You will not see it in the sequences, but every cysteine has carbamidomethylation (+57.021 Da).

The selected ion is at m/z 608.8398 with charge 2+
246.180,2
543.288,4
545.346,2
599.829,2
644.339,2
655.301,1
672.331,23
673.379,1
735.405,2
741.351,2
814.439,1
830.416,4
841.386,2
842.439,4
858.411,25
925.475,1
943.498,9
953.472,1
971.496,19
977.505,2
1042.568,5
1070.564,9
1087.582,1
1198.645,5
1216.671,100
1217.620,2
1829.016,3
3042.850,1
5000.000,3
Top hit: RVTGEEWLVK
Estimated confidence: 99%
Molecular formula: C55H89N15O16
Matched intensity: 89%
Bonds covered: 5 of 9
Precursor neutral mass: 1215.665 Da
Order taken from the database: R1-E5
Fragment assignments: 246.180: y2, 543.288: b5, 545.346: y4, 599.829: p-H2O++, 644.339: a6, 655.301: b6-NH3, 672.331: b6, 830.416: a7, 841.386: b7-NH3, 842.439: y7-H2O, 858.411: b7, 943.498: y8-H2O, 971.496: b8, 1042.568: a9, 1070.564: b9, 1216.671: p

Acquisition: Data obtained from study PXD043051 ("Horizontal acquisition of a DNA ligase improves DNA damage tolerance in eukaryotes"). Species: Adineta vaga. The sample: material: whole animal soluble protein extract. Enzyme: trypsin. Tandem mass spectra were obtained on timsTOF Pro.